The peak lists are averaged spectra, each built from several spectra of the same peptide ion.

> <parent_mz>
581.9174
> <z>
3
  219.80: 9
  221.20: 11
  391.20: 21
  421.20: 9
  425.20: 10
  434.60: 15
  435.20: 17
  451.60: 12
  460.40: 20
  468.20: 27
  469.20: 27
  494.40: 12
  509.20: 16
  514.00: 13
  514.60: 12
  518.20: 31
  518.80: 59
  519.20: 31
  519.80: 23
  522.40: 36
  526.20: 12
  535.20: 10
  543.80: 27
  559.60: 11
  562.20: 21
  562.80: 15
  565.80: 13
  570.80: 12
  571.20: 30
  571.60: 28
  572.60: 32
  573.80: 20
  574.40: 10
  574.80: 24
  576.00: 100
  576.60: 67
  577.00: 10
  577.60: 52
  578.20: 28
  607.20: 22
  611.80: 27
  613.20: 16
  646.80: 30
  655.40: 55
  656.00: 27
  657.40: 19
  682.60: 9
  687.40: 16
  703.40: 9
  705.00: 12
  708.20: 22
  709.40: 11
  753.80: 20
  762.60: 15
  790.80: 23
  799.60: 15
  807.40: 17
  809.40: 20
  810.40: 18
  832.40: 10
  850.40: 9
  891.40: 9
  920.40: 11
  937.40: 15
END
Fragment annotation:
* 391.20 = y3
* 435.20 = b4
* 468.20 = b9^2
* 469.20 = y8^2
* 518.80 = y9^2
* 522.40 = b5
* 576.00 = precursor-18^3
* 607.20 = y5
* 611.80 = y11^2
* 655.40 = y12^2
* 705.00 = y13^2
* 708.20 = b7
* 762.60 = y14^2
* 799.60 = b15^2
* 807.40 = b8
* 809.40 = y7
* 937.40 = y8
First choice: GYDVSGEVQSDSEPM(ox)K
Probability correct: 99%
Alternatives: none
Molecular formula: C71H110N18O31S | Calculated monoisotopic mass: 1742.7305 Da | Explained intensity: 37% | Backbone bonds with an ion: 10 of 15 | Residues the ladder does not order: G1-Y2, G6-E7, S10-D11, S12-E13, P14-M15

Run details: Biological source: Danio rerio. Fragmented by CID. MS2 resolution: low (0.5 m/z tolerance).